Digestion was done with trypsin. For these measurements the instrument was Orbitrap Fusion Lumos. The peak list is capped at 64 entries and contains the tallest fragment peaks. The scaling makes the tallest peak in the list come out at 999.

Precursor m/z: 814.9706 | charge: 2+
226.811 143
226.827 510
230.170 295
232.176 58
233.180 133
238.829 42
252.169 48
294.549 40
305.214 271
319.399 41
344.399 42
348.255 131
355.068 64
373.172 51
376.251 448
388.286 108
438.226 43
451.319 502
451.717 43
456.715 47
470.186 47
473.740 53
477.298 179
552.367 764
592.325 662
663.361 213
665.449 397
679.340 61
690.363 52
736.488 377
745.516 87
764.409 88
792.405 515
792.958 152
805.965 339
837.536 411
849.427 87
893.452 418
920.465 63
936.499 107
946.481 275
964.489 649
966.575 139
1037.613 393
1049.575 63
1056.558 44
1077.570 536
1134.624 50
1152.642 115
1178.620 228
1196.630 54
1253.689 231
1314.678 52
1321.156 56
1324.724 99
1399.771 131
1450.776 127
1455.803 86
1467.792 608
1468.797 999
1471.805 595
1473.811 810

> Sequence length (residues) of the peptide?
The peptide is 10 residues long.

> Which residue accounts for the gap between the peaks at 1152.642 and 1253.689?
Measured gap 101.047 versus residue mass 101.048: a match to threonine (T).

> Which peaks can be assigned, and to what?
451.319 (y1 +K(tmtpro)) | 552.367 (y2 +T) | 665.449 (y3 +I) | 736.488 (y4 +A) | 837.536 (y5 +T) | 966.575 (y6 +E) | 1037.613 (y7 +A) | 1152.642 (y8 +D) | 1253.689 (y9 +T) | 376.251 (b1 +(tmtpro)-A) | 477.298 (b2 +T) | 592.325 (b3 +D) | 663.361 (b4 +A) | 792.405 (b5 +E) | 893.452 (b6 +T) | 964.489 (b7 +A) | 1077.570 (b8 +I) | 1178.620 (b9 +T) | 1134.624 (y8-H2O) | 946.481 (b7-H2O) | 348.255 (a1) | 764.409 (a5) | 936.499 (a7) | 1049.575 (a8) | 805.965 (p-H2O++) | 373.172 (int(AETA)) | 305.214 (cleaved tag)

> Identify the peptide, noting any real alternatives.
1. (tmtpro)-ATDAETAITK(tmtpro) - 0.99